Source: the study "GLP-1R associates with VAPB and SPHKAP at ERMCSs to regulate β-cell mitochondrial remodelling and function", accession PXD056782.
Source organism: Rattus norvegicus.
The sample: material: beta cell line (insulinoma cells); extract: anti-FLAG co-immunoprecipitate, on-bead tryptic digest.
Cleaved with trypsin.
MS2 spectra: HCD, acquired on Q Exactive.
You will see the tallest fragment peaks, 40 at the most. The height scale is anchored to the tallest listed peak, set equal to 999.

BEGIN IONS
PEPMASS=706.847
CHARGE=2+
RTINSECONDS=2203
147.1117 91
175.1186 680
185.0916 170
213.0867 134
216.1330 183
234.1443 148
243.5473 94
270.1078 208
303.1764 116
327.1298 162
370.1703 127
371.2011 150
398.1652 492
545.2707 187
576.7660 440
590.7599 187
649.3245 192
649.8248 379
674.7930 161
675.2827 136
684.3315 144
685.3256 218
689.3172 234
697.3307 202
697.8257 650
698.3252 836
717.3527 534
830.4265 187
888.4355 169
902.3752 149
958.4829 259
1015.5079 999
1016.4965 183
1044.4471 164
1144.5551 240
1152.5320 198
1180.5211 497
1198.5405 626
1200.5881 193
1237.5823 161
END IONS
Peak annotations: 147.11: y1, 185.09: a2, 213.09: b2, 216.13: y2-H2O, 234.14: y2, 270.11: b3, 327.13: b4, 370.17: a5, 371.20: y3, 398.17: b5, 545.27: y5, 649.32: y15++, 697.83: p-H2O++, 698.33: p-NH3++, 717.35: y7, 830.43: y8, 958.48: y10, 1015.51: y11, 1200.59: y14
Best match: DPGGAGGAITASSHSK (highly likely, 90%)
Mods: none
Elemental formula: C57H93N19O23
Cleavages seen: 12 of 15
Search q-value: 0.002
From protein: Family with sequence similarity 83, member H (Fam83h, A0A0G2K8J4)